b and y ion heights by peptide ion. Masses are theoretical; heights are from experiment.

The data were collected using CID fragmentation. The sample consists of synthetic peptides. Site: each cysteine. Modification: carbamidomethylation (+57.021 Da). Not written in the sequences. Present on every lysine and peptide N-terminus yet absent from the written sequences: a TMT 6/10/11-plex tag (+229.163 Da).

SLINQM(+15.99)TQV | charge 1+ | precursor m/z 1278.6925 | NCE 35
430.29 130 b2
543.37 360 b3
622.29 30 y5
657.41 360 b4
736.33 20 y6
785.47 629 b5
849.41 40 y7
932.51 470 b6
962.50 60 y8
1033.55 420 b7
1161.61 999 b8

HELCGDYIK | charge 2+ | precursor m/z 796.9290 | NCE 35
367.23 170 b1
376.28 320 y1
471.22 10 b6^2
489.36 90 y2
496.27 290 b2
552.75 10 b7^2
609.36 190 b3
652.42 999 y3
767.45 60 y4
769.39 140 b4
824.47 180 y5
826.41 30 b5
941.43 779 b6
984.50 240 y6
1097.59 330 y7
1104.50 120 b7
1217.58 170 b8
1226.63 210 y8

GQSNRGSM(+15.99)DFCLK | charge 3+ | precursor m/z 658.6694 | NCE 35
376.28 111 y1
489.36 111 y2
589.77 999 b9^2
796.46 777 y4

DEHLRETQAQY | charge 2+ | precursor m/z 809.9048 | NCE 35
345.20 182 b1
474.24 91 b2
610.28 726 y5
611.30 363 b3
619.82 272 b8^2
655.34 272 b9^2
719.37 999 b10^2
724.38 182 b4
739.33 908 y6
1145.57 182 y9
1274.61 182 y10

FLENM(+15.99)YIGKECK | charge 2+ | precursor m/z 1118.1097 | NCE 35
619.37 333 b3
1079.63 999 y5
1156.59 333 b7
1355.78 333 y7

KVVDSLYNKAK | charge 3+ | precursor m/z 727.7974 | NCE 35
294.22 10 b1^2
376.28 113 y1
393.29 31 b3^2
402.79 41 y3^2
447.31 103 y2
450.80 185 b4^2
459.81 41 y4^2
494.32 72 b5^2
541.34 134 y5^2
550.86 72 b6^2
587.43 124 b1
597.88 31 y6^2
632.39 113 b7^2
641.40 999 y7^2
686.50 62 b2
689.41 93 b8^2
698.91 41 y8^2
748.45 62 y9^2
785.56 41 b3
797.98 144 y10^2
804.57 41 y3
868.04 196 b9^2
900.59 556 b4
903.56 103 b10^2
918.61 72 y4
987.62 21 b5
1081.68 51 y5
1100.71 41 b6
1263.77 31 b7
1281.79 93 y7
1377.81 10 b8
1396.82 10 y8

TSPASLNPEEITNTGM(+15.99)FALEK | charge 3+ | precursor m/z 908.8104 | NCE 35
331.22 53 b1
345.22 53 y4^2
376.28 999 y1
418.25 105 b2
505.32 631 y2
515.30 53 b3
571.31 105 y8^2
586.34 210 b4
618.40 526 y3
673.37 210 b5
678.86 158 y10^2
689.44 526 y4
786.46 789 b6
799.92 105 y12^2
836.51 526 y5
864.44 368 y13^2
900.50 473 b7
969.99 105 y15^2
983.54 210 y6
997.55 158 b8
1026.53 105 y16^2
1040.56 526 y7
1070.05 105 y17^2
1105.56 368 y18^2
1126.59 158 b9
1141.61 315 y8
1154.09 315 y19^2
1197.61 53 y20^2
1255.64 368 b10
1356.70 158 y10
1368.72 368 b11
1469.77 263 b12
1583.81 105 b13

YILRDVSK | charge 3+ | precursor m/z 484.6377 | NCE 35
188.64 54 y1^2
376.28 405 y1
388.26 324 b4^2
393.23 162 b1
417.26 81 y5^2
445.77 891 b5^2
463.31 999 y2
473.80 162 y6^2
495.30 81 b6^2
506.32 405 b2
530.34 216 y7^2
538.82 108 b7^2
562.38 567 y3
619.40 378 b3
677.40 378 y4